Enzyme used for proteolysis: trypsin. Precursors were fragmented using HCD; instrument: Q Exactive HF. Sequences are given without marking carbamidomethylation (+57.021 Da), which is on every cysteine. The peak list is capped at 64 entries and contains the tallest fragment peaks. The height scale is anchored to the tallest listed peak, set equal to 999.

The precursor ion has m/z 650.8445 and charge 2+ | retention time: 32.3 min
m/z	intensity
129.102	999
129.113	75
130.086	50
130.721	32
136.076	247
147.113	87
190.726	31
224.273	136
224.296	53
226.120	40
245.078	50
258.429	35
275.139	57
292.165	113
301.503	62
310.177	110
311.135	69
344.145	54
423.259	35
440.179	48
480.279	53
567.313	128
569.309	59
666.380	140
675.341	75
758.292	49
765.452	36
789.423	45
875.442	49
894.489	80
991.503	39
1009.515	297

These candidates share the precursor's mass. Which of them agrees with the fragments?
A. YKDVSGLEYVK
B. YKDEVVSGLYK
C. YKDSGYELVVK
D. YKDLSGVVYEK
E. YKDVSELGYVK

Candidate B.

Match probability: 0.99
Annotation: y1 (147.113); y2 (310.177); y3 (423.259); y4 (480.279); y5 (567.313); y6 (666.380); y7 (765.452); y8 (894.489); y9 (1009.515); y10++ (569.309); b2 (292.165); b9 (991.503); y1-H2O (129.102); y1-NH3 (130.086); b2-NH3 (275.139); DE internal (245.078); DEV internal (344.145); imm. Y (136.076)